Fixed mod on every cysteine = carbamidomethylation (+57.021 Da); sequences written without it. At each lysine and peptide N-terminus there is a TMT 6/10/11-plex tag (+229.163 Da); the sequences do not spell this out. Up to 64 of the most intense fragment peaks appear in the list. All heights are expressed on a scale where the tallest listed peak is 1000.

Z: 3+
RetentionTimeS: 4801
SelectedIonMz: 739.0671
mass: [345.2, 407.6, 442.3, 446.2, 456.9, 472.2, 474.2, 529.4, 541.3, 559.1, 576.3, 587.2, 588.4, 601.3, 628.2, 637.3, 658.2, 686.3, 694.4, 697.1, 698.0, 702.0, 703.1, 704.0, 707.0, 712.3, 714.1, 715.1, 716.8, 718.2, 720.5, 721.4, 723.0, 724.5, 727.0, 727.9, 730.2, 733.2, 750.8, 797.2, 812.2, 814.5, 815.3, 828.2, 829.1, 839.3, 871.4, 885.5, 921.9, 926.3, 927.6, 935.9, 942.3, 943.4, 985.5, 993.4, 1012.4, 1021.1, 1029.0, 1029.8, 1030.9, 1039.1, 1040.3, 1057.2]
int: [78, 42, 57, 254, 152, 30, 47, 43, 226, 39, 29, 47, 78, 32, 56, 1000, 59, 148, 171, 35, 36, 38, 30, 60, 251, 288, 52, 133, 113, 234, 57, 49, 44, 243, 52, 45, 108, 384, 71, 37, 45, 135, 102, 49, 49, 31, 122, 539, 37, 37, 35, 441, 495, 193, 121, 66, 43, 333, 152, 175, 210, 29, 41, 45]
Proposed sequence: TDIVRENTDNIQLEVAR
Est. probability: 99%
Formula: C90[13C]4H160N27[15N]O33 | Intensity explained: 55% | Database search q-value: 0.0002 | Source protein: Adhesion G protein-coupled receptor L3 (Adgrl3, Q80TS3) | Position in protein: 755-771 | Taxon: Mus musculus | Precursor neutral mass: 2214.179 Da | Residues the ladder does not order: T1-D2, R5-D9
What each peak is: y3 345.2; b2 446.2; y4 474.2; b3-H2O 541.3; b3 559.1; y5 587.2; b9^2+ or y11^2+ 637.3; b4 658.2; b10^2+ 694.4; y6 715.1; parent-H2O^3+ 733.2; b11^2+ 750.8; b12^2+ 815.3; b13^2+ 871.4; y15^2+ 885.5; b14^2+ 935.9; y8 942.3; b15^2+ 985.5; b16^2+ 1021.1

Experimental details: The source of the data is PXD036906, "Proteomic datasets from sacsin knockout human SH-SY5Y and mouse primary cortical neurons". Sample origin: Mus musculus. Cleaved with trypsin. These are CID spectra. Expect fragment mass errors of up to 0.5 m/z.